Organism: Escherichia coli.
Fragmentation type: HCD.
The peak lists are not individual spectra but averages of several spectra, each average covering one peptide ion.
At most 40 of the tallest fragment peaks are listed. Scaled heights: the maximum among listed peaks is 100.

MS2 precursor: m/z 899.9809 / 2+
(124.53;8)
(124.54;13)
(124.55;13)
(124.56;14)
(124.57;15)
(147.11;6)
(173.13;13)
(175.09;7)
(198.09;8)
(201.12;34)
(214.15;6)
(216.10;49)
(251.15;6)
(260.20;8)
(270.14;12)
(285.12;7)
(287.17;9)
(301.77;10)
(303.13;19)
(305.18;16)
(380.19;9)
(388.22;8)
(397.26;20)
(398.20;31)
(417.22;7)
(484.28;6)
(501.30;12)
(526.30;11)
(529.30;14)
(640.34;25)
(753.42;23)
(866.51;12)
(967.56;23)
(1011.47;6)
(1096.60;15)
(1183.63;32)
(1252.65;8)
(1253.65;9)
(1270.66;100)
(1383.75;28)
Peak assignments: y1 +K = 147.11, y2 +L = 260.20, y3 +H = 397.26, y4 +E = 526.30, y5 +N = 640.34, y6 +L = 753.42, y7 +L = 866.51, y8 +T = 967.56, y9 +E = 1096.60, y10 +S = 1183.63, y11 +S = 1270.66, y12 +I = 1383.75, b2 +LS = 201.12, b5 +SQI = 529.30, y11-H2O = 1252.65, y11-NH3 = 1253.65, b3-H2O = 270.14, b4-H2O = 398.20, a2 = 173.13, a5 = 501.30, int SQ-H2O = 198.09, int SQ = 216.10, int HL = 251.15, int SSQ-H2O = 285.12, int SSQ = 303.13, int EHL = 380.19
Interpretation: LSSQISSETLLNEHLK, 99%
Formula: C77H131N21O28
Calculated monoisotopic mass: 1797.9472 Da
Backbone bonds with an ion: 13 of 15
Protein match: Putative transposon gamma-delta 80.3 kDa protein (tnpX, Q00042)
Position in protein: 126-141
Organism: Escherichia coli